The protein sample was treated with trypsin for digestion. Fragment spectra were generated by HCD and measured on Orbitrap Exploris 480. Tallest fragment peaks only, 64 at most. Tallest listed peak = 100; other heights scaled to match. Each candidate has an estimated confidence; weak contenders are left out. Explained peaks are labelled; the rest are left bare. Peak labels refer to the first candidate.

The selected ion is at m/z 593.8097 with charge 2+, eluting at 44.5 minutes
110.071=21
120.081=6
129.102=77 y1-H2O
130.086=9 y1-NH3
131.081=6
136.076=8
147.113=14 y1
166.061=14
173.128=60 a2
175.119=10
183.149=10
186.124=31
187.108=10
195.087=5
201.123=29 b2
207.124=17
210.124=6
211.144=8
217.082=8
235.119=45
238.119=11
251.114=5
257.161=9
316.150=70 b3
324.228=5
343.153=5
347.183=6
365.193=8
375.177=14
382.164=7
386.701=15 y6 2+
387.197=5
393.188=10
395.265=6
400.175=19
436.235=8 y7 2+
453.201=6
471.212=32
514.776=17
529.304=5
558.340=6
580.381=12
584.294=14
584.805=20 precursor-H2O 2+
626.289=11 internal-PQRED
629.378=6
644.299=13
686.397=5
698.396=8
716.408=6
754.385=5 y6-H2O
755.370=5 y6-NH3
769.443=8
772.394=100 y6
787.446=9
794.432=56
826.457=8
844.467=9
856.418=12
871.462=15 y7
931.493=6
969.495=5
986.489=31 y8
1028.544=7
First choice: SLDVPQREDK (confidence 50%) / anything else (confidence 50%)